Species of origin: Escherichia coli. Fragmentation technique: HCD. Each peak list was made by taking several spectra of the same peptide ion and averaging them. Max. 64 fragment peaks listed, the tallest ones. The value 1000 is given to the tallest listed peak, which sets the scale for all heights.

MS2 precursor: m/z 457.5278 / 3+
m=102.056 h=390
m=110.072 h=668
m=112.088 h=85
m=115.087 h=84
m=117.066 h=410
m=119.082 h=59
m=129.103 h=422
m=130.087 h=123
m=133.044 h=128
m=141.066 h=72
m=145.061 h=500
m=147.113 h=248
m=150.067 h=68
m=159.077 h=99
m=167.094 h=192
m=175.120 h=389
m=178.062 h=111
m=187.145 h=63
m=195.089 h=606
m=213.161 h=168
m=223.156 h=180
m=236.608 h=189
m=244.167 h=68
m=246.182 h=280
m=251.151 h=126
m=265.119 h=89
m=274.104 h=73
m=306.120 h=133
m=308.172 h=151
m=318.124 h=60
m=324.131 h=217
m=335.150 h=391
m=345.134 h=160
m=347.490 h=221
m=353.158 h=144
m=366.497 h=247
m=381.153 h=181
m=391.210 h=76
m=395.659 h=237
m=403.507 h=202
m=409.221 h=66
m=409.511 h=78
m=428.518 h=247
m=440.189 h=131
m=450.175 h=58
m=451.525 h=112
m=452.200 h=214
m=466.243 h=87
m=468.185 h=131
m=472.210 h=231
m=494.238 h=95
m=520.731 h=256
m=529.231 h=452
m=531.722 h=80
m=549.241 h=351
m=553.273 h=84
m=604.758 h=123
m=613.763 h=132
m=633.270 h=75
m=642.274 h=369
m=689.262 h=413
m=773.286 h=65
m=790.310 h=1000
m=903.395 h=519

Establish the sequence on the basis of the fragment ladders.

In neutral form, the 3+ precursor at m/z 457.5278 has a mass of 1369.562 Da.

y ladder (C-terminus first), start = water + proton (19.018):
y1 175.120: +156.102 = R
y ion 335.150: +160.030 = maybe C + G; order not shown
y ion 472.210: +137.060 = H
y ion 529.231: +57.021 = G
y ion 689.262: +160.031 = maybe C + G; order not shown
y ion 790.310: +101.048 = T
y ion 903.395: +113.085 = L/I
Spacing between the final y ion and MH+: 467.17 = a stretch that the mass alone does not identify

b ladder, starting at 1.007 for a proton, read from the N-terminus:
b2 145.061: +144.054 = maybe G + S; order not shown
b3 274.104: +129.043 = E
b5 468.185: +194.081 = maybe G + H; order not shown

Combined: {144.054}E{194.081}LT{160.031}GH{160.030}R. These steps give only the mass of each gap. Each L may be isoleucine.

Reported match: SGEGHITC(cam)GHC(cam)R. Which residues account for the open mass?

SG weighs 144.053, for the gap of 144.054.
GH weighs 194.080, for the gap of 194.081.
C(cam) weighs 160.031, for the gap of 160.031.
C(cam) weighs 160.031, for the gap of 160.030.
Peptide mass: 1369.562 Da (calculated).

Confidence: 0.99
Interpreted peaks: 175.120 = y1 +R; 335.150 = y2 +C(cam); 472.210 = y3 +H; 236.608 = y3^2+; 529.231 = y4 +G; 265.119 = y4^2+; 689.262 = y5 +C(cam); 345.134 = y5^2+; 790.310 = y6 +T; 395.659 = y6^2+; 903.395 = y7 +I; 452.200 = y7^2+; 520.731 = y8^2+ +H; 549.241 = y9^2+ +G; 366.497 = y9^3+; 613.763 = y10^2+ +E; 409.511 = y10^3+; 642.274 = y11^2+ +G; 428.518 = y11^3+; 145.061 = b2 +SG; 274.104 = b3 +E; 468.185 = b5 +GH; 318.124 = y2-17; 773.286 = y6-17; 604.758 = y10-18^2+; 633.270 = y11-18^2+; 117.066 = a2; 440.189 = a5; 451.525 = p-18^3+; 167.094 = internal-GH-28; 195.089 = internal-GH; 223.156 = internal-HI-28; 251.151 = internal-HI; 306.120 = internal-EGH-18; 308.172 = internal-GHI; 324.131 = internal-EGH; 381.153 = internal-GEGH; 409.221 = internal-GHIT; 102.056 = imm. E; 110.072 = imm. H; 112.088 = imm. R-17; 133.044 = imm. C(cam)